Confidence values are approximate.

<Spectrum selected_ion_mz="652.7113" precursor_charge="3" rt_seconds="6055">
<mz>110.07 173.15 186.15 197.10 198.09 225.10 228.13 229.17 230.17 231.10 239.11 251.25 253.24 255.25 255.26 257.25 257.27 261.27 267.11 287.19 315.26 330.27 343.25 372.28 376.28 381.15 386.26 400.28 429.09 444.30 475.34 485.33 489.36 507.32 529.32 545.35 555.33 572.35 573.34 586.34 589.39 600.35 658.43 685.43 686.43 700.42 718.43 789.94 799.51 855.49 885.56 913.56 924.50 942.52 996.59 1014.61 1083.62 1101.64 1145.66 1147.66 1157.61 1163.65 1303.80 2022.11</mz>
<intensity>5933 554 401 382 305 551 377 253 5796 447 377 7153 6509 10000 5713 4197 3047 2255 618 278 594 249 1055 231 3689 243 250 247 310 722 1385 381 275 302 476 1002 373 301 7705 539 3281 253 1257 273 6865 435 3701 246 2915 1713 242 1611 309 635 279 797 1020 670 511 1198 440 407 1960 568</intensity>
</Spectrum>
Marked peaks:
376.28  y1
475.34  y2
589.39  y3
718.43  y4
855.49  y5
942.52  y6
1157.61  y8
343.25  b1
444.30  b2
573.34  b3
686.43  b4
799.51  b5
913.56  b6
1014.61  b7
1101.64  b8
700.42  y4-H2O
924.50  y6-H2O
555.33  b3-H2O
996.59  b7-H2O
1083.62  b8-H2O
315.26  a1
545.35  a3
658.43  a4
885.56  a6
197.10  int SH-CO
225.10  int SH
228.13  int IN
231.10  int TE
239.11  int HE-CO
267.11  int HE
381.15  int HEN
110.07  H immonium
230.17  cleaved tag
Proposed peptide: [TMT6plex]-LTEIINTSHENVK[TMT6plex]
How sure: 99%
Elemental formula: C80[13C]8H148N20[15N]2O27; Monoisotopic mass: 1955.1093 Da; Intensity explained: 54%; Bond coverage: 12 of 12; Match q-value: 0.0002; From protein: Glycerol-3-phosphate dehydrogenase [NAD(+)] (A0A3Q2EBD1); Species: Cyprinodon variegatus; Measured neutral mass: 1955.112 Da

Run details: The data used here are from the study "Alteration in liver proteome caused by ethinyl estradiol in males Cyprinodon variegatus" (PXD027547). Sampled organism(s): Cyprinodon variegatus. Sample conditions: run type: fraction series; material: liver; sex: male; TMT mix: 5 ethinyl estradiol 100 ng/L pools and 5 solvent control (DMSO) pools; time: 7 days exposure. Digestion of the proteins employed trypsin. Instrument used: LTQ Orbitrap Elite.